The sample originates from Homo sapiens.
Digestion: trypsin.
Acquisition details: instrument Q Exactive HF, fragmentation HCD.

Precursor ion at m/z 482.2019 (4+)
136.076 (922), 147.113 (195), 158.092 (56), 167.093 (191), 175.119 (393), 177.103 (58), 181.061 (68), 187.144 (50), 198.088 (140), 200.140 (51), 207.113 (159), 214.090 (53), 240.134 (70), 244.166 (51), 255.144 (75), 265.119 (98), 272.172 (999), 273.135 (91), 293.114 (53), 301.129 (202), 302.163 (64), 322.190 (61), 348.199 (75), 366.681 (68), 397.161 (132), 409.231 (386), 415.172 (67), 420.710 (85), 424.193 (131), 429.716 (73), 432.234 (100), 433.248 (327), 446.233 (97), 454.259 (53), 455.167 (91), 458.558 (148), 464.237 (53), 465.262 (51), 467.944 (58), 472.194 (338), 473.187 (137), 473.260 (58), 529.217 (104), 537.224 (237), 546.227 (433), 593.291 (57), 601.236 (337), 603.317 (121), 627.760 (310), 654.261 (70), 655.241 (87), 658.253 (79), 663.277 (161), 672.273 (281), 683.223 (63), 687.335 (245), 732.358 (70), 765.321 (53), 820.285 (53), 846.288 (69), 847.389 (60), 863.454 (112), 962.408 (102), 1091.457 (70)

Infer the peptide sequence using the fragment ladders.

Precursor record: m/z 482.2019 | charge 4+ | neutral mass 1924.778 Da.

Starting from water plus a proton (19.018), the y series reads from the C-terminus:
y1 175.119: +156.101 = R
y2 272.172: +97.053 = P
y3 409.231: +137.059 = H
y4 603.317: +194.086 = H(+57.02)
y5 732.358: +129.041 = E
y6 847.389: +115.031 = D
y7 962.408: +115.019 = D
y8 1091.457: +129.049 = E
Gap between the last y ion and the whole peptide (MH+): 834.33 = an unassigned stretch

The b series is read from the N-terminus and starts from a proton (1.007):
b2 301.129: +300.122 = a gap (could be H + Y, or N + W, in either order)
b3 415.172: +114.043 = N
b4 472.194: +57.022 = G
b5 601.236: +129.042 = E
b6 672.273: +71.037 = A

Given the precursor mass, the b ion at 672.273 and the y ion at 1091.457 break bonds that are 163.06 apart: Y

So far the sequence reads <gap 300.122>NGEAYEDDEH[+57.0215]HPR, with masses in place of the unread parts.

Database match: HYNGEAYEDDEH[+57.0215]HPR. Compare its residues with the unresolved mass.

Gap 300.122 -> HY (300.122)
Total: 1924.772 Da calculated, 1924.778 Da from the precursor.

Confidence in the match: probable, 85%
Fragment matches: 272.172 -> y2, 136.076 -> immonium Y, 546.227 -> y8(2+), 175.119 -> y1, 409.231 -> y3, 472.194 -> b4, 601.236 -> b5, 627.760 -> y9(2+), 672.273 -> b6, 537.224 -> y8-H2O(2+), 301.129 -> b2, 663.277 -> y10(2+), 397.161 -> b3-H2O, 424.193 -> y6(2+), 603.317 -> y4, 962.408 -> y7, 265.119 -> YE-CO internal, 455.167 -> b4-NH3, 273.135 -> a2, 655.241 -> b6-NH3, 255.144 -> y2-NH3, 654.261 -> b6-H2O, 1091.457 -> y8, 732.358 -> y5, 366.681 -> y5(2+), 415.172 -> b3, 847.389 -> y6, 158.092 -> y1-NH3, 293.114 -> YE internal